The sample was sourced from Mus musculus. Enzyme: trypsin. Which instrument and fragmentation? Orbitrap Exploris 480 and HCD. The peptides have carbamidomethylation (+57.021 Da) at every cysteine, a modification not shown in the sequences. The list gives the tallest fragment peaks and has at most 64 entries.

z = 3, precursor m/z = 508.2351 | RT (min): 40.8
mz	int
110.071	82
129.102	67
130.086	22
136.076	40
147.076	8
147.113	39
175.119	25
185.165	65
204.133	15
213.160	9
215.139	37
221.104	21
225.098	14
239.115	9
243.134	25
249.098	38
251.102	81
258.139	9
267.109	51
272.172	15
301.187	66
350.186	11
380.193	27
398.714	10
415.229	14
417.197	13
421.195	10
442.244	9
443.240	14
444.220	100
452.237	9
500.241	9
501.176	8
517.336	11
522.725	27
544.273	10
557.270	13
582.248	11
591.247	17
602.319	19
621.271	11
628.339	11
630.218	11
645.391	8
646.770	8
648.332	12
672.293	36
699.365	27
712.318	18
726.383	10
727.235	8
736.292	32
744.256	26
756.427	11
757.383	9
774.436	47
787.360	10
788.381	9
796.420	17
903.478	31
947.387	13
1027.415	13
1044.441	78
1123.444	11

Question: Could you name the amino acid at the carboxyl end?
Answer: K, that is, lysine.

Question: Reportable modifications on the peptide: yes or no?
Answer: Negative.

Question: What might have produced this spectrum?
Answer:
* VIEHPCNEENPGK (confidence 0.99)

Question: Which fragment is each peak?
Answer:
immonium H	110.071
y1-H2O	129.102
y1-NH3	130.086
y1	147.113
a2	185.165
y2	204.133
b2	213.160
y3	301.187
int(IEH)	380.193
y4	415.229
int(PCNE)	501.176
y9++	522.725
y5	544.273
y10-H2O++	582.248
y10++	591.247
int(PCNEE)	630.218
y11-H2O++	646.770
y12++	712.318
int(PCNEEN)	744.256
y7	787.360
y8	947.387
y9-NH3	1027.415
y9	1044.441

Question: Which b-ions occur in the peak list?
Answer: b2.

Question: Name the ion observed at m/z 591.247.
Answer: m/z 591.247 corresponds to y10++, i.e. the last 10 residues (HPCNEENPGK), charge 2+.